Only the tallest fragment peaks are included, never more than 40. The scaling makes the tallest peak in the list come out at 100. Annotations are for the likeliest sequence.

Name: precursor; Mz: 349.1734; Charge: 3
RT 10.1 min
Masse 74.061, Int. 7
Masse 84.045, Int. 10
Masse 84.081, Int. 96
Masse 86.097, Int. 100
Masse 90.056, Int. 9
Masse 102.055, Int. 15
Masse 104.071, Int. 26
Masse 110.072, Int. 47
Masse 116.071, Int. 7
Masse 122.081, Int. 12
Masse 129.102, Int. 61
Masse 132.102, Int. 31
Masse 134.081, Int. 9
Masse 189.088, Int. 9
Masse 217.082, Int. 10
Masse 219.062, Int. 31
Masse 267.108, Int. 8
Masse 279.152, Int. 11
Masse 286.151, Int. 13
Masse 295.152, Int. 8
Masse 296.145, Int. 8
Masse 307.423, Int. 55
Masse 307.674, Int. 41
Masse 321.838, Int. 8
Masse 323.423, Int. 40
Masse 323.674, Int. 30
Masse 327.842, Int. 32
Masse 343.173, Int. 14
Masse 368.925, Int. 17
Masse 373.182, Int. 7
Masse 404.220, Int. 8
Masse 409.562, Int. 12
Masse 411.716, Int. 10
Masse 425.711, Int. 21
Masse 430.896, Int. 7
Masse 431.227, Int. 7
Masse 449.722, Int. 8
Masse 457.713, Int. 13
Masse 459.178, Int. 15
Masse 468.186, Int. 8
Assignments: 132.102 is y1, 286.151 is b2, 373.182 is b3, 457.713 is b7++, 327.842 is precursor-CH4SO+++, 343.173 is precursor-H2O+++, 84.045 is imm E-H2O, 84.081 is imm K-NH3, 86.097 is imm L/I, 102.055 is imm E, 110.072 is imm H
Peptide matches:
#1 RESKM[Oxidation]EHL (confidence 80%)
Neutral mass: 1044.498 Da

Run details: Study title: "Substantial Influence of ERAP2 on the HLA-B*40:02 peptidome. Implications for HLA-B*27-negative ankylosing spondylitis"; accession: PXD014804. Biological source: Homo sapiens. Recorded for this sample: strain: HMy2.C1R transfected with HLA-B*40:02; material: B lymphoblastoid cells; extract: HLA class I-bound peptides (W6/32 immunoaffinity, acid elution). The workflow contained no protease digestion step. Data were collected with HCD fragmentation on Q Exactive.